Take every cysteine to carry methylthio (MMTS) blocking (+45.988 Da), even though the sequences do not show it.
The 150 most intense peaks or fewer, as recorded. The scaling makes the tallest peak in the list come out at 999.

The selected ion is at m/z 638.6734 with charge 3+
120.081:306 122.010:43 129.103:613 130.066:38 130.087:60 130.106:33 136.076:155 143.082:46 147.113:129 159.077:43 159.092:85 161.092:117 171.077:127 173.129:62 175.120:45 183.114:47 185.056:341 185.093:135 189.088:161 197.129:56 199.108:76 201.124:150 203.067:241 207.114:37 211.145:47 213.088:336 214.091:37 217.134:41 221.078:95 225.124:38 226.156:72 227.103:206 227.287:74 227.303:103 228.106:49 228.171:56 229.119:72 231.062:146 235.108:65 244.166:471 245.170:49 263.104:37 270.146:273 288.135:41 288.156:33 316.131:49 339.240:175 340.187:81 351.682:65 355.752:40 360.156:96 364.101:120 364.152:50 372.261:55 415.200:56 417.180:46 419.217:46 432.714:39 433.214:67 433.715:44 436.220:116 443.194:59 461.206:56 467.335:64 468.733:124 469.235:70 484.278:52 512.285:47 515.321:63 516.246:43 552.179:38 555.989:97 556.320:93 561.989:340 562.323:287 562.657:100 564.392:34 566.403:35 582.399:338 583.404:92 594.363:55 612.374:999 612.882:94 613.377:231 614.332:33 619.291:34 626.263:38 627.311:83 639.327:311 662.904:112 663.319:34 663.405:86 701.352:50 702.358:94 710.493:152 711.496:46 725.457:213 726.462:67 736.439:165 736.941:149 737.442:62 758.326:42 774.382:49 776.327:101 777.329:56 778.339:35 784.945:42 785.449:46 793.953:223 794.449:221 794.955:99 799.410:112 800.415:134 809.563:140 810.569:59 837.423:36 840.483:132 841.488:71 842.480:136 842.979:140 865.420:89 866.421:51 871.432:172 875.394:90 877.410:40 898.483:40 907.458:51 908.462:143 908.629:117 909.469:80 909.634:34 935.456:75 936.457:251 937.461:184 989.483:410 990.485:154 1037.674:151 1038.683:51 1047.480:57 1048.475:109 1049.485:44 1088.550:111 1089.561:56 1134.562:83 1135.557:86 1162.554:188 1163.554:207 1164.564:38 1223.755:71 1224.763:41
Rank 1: DDPDFTWEVVKPLKPK
ID confidence: firm
Runners-up: n/a
PTMs: none; Elemental formula: C90H136N20O26; Calculated mass: 1912.9935 Da; Bonds covered: 13 of 15; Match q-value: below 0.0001; Protein's organism: Arabidopsis thaliana
Interpreted peaks:
- y1, 147.113
- y2, 244.166
- y3, 372.261
- y5, 582.399
- y6, 710.493
- y6++, 355.752
- y7, 809.563
- y8, 908.629
- y9, 1037.674
- y10, 1223.755
- y11++, 662.904
- y12++, 736.439
- y13++, 793.953
- y14++, 842.480
- y14+++, 561.989
- b2, 231.062
- y1-H2O, 129.103
- y1-NH3, 130.087
- y2-H2O, 226.156
- y4-H2O, 467.335
- y13-H2O++, 784.945
- a2, 203.067
- internal-KPL, 339.240
- internal-PDF, 360.156
- internal-DFT, 364.152
- internal-WEV, 415.200
- internal-TWE, 417.180
- internal-PDFT, 461.206
- internal-TWEV, 516.246
- internal-PDFTWE, 776.327
- F immonium, 120.081
- W immonium, 159.092
- y1-H2O isotope, 130.106
- y2 isotope, 245.170
- y14+++ isotope, 562.323
- y14+++ 2nd isotope, 562.657
- y5 isotope, 583.404
- y11++ isotope, 663.405
- y6 isotope, 711.496
- y12++ isotope, 736.941
- y12++ 2nd isotope, 737.442
- internal-PDFTWE isotope, 777.329
- internal-PDFTWE 2nd isotope, 778.339
- y13-H2O++ isotope, 785.449
- y13++ isotope, 794.449
- y13++ 2nd isotope, 794.955
- y7 isotope, 810.569
- y14++ isotope, 842.979
- y8 isotope, 909.634
- y9 isotope, 1038.683
- y10 isotope, 1224.763

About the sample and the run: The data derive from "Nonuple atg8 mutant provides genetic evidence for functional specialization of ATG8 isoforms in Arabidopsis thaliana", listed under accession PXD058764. The sample was taken from Arabidopsis thaliana. Sample details: strain: Col-0; material: seedlings, 7-day-old; extract: streptavidin pull-down of biotinylated proteins, on-bead trypsin digest. The enzyme used for digestion was trypsin. Recorded with HCD fragmentation (instrument: Orbitrap Exploris 480).